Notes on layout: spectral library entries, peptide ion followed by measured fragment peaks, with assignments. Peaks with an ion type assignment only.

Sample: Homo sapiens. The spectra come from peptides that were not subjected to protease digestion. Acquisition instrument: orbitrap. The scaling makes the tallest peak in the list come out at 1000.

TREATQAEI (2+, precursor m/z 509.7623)
74.061 : 71 (a1);
84.045 : 120 (Imm-E-H2O);
86.097 : 622 (Imm-L/I);
101.071 : 85 (Imm-Q);
102.055 : 413 (Imm-E);
132.102 : 490 (y1);
173.092 : 95 (internal AT);
183.076 : 44 (internal EA-H2O);
201.087 : 307 (internal EA);
243.134 : 454 (y2-H2O);
261.144 : 41 (y2);
271.141 : 61 (b5-H2O^2);
335.169 : 231 (b6-H2O^2);
370.687 : 82 (b7-H2O^2);
458.234 : 89 (b4);
541.271 : 106 (b5-H2O);
559.283 : 113 (b5);
659.344 : 46 (a6);
687.342 : 876 (b6);
730.385 : 357 (a7);
758.378 : 1000 (b7);
859.426 : 104 (a8);
887.421 : 647 (b8)
Confidence: 99%

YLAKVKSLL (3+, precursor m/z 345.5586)
72.081 : 246 (Imm-V);
86.097 : 1000 (Imm-L/I);
114.092 : 59 (y1-H2O);
132.102 : 202 (y1);
136.076 : 533 (Imm-Y);
249.160 : 133 (a2);
476.283 : 47 (b4);
559.383 : 70 (y5);
687.477 : 104 (y6);
740.504 : 38 (y7-H2O);
758.516 : 122 (y7);
871.597 : 127 (y8)
Confidence: 99%

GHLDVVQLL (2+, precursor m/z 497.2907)
72.082 : 428 (Imm-V);
84.045 : 165 (Imm-Q-NH3);
86.097 : 1000 (Imm-L/I);
110.072 : 27 (Imm-H);
132.102 : 303 (y1);
195.088 : 34 (b2);
227.176 : 37 (y2-H2O);
245.186 : 81 (y2);
308.172 : 22 (b3);
423.199 : 40 (b4);
494.274 : 31 (a5);
522.268 : 200 (b5);
593.343 : 37 (a6);
621.335 : 165 (b6);
749.396 : 116 (b7)
Confidence: 99%

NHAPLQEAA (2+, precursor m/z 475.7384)
84.045 : 204 (Imm-E-H2O);
86.097 : 1000 (Imm-L/I);
110.072 : 221 (Imm-H);
161.092 : 257 (y2);
252.110 : 140 (b2);
323.147 : 280 (b3);
420.199 : 80 (b4);
533.283 : 351 (b5);
661.342 : 399 (b6);
790.384 : 436 (b7)
Confidence: 99%